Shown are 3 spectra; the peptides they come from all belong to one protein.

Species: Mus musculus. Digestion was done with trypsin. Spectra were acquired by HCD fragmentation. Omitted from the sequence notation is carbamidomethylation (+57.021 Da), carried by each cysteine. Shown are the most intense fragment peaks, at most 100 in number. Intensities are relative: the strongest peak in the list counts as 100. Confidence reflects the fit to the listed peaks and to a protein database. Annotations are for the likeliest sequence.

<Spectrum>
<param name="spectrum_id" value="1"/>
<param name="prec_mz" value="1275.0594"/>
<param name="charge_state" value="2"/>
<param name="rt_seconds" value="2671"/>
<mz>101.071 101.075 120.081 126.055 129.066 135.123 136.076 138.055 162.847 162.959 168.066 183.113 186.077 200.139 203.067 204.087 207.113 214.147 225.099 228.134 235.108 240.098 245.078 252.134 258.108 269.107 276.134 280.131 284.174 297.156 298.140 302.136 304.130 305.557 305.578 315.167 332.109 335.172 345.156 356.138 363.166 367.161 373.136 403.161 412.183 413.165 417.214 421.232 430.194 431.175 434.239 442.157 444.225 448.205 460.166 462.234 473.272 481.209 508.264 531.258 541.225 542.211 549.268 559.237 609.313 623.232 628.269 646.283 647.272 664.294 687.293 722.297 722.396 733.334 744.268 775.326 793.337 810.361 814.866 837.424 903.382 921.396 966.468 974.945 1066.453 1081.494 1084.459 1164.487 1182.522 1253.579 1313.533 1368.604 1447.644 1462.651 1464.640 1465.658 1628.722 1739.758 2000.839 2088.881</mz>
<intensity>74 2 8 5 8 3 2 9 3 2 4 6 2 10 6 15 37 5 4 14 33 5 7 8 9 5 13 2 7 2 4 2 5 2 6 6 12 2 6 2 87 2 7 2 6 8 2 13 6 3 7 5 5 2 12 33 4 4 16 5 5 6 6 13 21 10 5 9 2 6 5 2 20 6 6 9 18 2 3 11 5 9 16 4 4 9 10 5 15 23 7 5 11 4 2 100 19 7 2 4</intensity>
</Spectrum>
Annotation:
mz,ion
284.174,y2
421.232,y3
508.264,y4
609.313,y5
722.396,y6
837.424,y7
966.468,y8
1081.494,y9
1253.579,y11
1368.604,y12
1465.658,y13
733.334,y13^2
1628.722,y14
814.866,y14^2
2000.839,y17
235.108,b2
363.166,b3
462.234,b4
549.268,b5
664.294,b6
793.337,b7
921.396,b8
1084.459,b9
135.123,y1-H2O
1447.644,y13-H2O
1739.758,y15-NH3
345.156,b3-H2O
444.225,b4-H2O
531.258,b5-H2O
646.283,b6-H2O
647.272,b6-NH3
775.326,b7-H2O
903.382,b8-H2O
1066.453,b9-H2O
1164.487,b10-NH3
207.113,a2
335.172,a3
434.239,a4
200.139,internal QV-CO
203.067,internal SD
225.099,internal SH
228.134,internal QV
240.098,internal EQ-H2O
245.078,internal DE
258.108,internal EQ
269.107,internal HM
276.134,internal FQ
297.156,internal QVS-H2O
302.136,internal VSD
315.167,internal QVS
332.109,internal SDE
356.138,internal SHM
373.136,internal DEQ
430.194,internal QVSD
431.175,internal VSDE
460.166,internal SDEQ
101.071,immonium Q
120.081,immonium F
136.076,immonium Y
Ranked matches: {"SFQVSDEQYPDATDEDLTSHMK(+6)": "99%"}

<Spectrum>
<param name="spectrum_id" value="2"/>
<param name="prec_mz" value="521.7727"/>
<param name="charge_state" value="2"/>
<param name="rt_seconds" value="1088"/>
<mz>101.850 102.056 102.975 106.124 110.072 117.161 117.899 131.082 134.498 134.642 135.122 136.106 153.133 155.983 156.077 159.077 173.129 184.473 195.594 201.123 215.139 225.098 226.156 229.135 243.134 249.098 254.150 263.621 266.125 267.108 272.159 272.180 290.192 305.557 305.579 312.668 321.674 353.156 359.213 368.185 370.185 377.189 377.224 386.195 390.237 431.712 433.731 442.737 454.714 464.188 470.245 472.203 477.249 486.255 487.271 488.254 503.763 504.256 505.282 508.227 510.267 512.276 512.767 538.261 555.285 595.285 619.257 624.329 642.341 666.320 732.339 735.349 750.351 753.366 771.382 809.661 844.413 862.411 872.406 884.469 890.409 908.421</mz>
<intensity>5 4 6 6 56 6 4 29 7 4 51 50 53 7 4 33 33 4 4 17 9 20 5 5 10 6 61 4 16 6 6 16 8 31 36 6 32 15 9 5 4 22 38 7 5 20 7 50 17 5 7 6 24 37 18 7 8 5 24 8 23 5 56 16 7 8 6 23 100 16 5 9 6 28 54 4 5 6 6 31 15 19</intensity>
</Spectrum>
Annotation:
mz,ion
153.133,y1
290.192,y2
377.224,y3
505.282,y4
642.341,y5
321.674,y5^2
771.382,y6
386.195,y6^2
884.469,y7
442.737,y7^2
486.255,y8^2
159.077,b2
272.159,b3
538.261,b5
666.320,b6
890.409,b8
135.122,y1-H2O
136.106,y1-NH3
272.180,y2-H2O
359.213,y3-H2O
487.271,y4-H2O
488.254,y4-NH3
624.329,y5-H2O
312.668,y5-H2O^2
433.731,y7-H2O^2
477.249,y8-H2O^2
254.150,b3-H2O
872.406,b8-H2O
131.082,a2
510.267,a5
862.411,a8
512.767,prec-H2O^2
173.129,internal SL-CO
201.123,internal SL
215.139,internal LE-CO
225.098,internal SH
243.134,internal LE
249.098,internal EH-H2O
266.125,internal HQ
267.108,internal EH
353.156,internal HQS
102.056,immonium E
110.072,immonium H
Ranked matches: {"ASLEHQSHK(+6)": "99%"}

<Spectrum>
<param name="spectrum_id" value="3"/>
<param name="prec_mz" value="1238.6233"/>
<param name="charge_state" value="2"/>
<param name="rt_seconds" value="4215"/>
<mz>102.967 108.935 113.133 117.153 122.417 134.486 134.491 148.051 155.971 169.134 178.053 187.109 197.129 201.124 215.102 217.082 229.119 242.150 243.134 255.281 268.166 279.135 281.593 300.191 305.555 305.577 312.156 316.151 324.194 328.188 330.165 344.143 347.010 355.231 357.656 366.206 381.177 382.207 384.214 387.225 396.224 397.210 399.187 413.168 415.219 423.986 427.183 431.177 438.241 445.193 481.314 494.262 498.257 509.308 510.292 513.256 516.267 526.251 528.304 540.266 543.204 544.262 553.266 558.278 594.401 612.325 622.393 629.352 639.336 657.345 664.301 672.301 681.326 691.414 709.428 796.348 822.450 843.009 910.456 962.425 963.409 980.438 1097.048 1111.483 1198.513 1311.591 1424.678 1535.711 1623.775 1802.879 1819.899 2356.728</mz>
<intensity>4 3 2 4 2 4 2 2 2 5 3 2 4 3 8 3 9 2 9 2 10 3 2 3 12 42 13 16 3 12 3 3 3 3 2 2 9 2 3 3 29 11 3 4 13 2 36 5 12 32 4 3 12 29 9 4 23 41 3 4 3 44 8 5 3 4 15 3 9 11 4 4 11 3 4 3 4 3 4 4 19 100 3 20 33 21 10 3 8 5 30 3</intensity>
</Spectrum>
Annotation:
mz,ion
324.194,y3
438.241,y4
553.266,y5
681.326,y6
796.348,y7
980.438,y9
1111.483,y10
1198.513,y11
1311.591,y12
1424.678,y13
1623.775,y15
1819.899,y17
910.456,y17^2
217.082,b2
330.165,b3
445.193,b4
544.262,b5
657.345,b6
664.301,y6-NH3
962.425,y9-H2O
963.409,y9-NH3
1535.711,y14-NH3
1802.879,y17-NH3
312.156,b3-H2O
427.183,b4-H2O
526.251,b5-H2O
639.336,b6-H2O
516.267,a5
629.352,a6
169.134,internal PV-CO
187.109,internal DV-CO
197.129,internal PV
201.124,internal SL
215.102,internal DV
229.119,internal LD
242.150,internal QL
268.166,internal PVA
316.151,internal SLD
328.188,internal LDV
355.231,internal QLL
396.224,internal PVAQ
415.219,internal SLDV
509.308,internal PVAQL
543.204,internal PSDQD
622.393,internal PVAQLL
Ranked matches: {"ESLDVIPVAQLLSMPSDQDNNGK(+6)": "99%"}

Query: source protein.
Osteopontin (Spp1, P10923).

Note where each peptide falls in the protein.
SFQVSDEQYPDATDEDLTSHMK (158-179), ESLDVIPVAQLLSMPSDQDNNGK (185-207), ASLEHQSHK (249-257).

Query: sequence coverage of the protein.
They cover 54 of 294 residues (18%).